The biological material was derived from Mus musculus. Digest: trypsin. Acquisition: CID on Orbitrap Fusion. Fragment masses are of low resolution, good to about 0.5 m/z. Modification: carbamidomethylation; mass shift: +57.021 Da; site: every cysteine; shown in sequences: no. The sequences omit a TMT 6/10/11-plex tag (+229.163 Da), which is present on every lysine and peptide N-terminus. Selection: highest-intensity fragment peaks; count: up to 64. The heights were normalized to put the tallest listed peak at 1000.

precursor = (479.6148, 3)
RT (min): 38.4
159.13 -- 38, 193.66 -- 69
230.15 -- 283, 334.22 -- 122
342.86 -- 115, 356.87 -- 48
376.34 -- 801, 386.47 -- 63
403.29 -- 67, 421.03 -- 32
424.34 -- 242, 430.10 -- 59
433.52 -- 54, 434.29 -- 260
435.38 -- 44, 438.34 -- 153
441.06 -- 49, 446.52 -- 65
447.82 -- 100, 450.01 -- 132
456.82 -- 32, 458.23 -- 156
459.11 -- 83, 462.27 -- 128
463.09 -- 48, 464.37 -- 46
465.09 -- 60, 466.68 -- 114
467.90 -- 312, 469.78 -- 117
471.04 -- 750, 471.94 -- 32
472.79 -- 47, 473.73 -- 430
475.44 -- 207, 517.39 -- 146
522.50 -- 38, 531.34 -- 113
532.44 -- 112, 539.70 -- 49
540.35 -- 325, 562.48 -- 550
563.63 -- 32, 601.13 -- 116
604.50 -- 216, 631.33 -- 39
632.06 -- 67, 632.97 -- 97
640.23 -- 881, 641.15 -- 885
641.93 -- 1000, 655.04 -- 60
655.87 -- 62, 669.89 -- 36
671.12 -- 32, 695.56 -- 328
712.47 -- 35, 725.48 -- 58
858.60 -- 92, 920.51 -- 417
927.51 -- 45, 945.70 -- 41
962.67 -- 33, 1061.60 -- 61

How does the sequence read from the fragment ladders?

Precursor: m/z 479.6148; charge: 3+; neutral mass: 1435.823 Da.

y ions in order from the C-terminus, measured from water plus a proton (19.018):
y1 376.34: +357.32 = K(+229.16)
y2 475.44: +99.10 = V
y3 562.48: +87.04 = S
y4 725.48: +163.00 = Y
Delta (MH+ - last y): 711.35 = a stretch of undetermined residues

The b ions, taken from the N-terminus, build up from a proton (1.007):
b1 386.47: +385.46 = R with the terminal +229.16
b3 712.47: +326.00 = a mass that would fit Y + Y
b5 962.67: +250.20 = tentatively H + L/I, or S + Y, order unknown
b6 1061.60: +98.93 = V
(MH+ - H2O) less the final b ion: 357.22 = K(+229.16)

Reading, N- to C-terminus: R(326.00 Da)YSVK (unresolved stretches are given as masses).

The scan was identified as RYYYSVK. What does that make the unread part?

YY accounts for the 326.00 gap (calc. 326.127).
Its calculated mass is 1435.823 Da, and the precursor gives 1435.823.

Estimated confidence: confident
Peaks accounted for:
y1	376.34
y3	562.48
prec-H2O³⁺	473.73
y2	475.44
b4²⁺	438.34
y6-H2O²⁺	517.39
b6²⁺ or b2-H2O	531.34
b1²⁺	193.66
b1	386.47
b6	1061.60
y4	725.48
b3²⁺	356.87
b3	712.47
b5	962.67
y3 13C	563.63